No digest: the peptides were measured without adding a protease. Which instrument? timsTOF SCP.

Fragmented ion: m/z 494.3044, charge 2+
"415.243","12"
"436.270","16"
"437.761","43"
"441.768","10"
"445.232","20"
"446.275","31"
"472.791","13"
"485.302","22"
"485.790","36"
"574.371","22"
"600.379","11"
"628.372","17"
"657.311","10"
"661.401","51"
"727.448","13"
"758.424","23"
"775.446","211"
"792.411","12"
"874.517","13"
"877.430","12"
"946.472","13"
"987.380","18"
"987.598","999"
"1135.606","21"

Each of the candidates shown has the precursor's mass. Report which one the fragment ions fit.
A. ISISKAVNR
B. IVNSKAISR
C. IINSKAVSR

Choice B, IVNSKAISR. Series b and y, matched ions: 3 for A, 6 for B and 2 for C.

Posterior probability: 99%
Labelled peaks: y8^2+ 437.761, y4 446.275, p-H2O^2+ 485.302, p-NH3^2+ 485.790, y5 574.371, y6 661.401, y7-NH3 758.424, y7 775.446, y8 874.517, p 987.598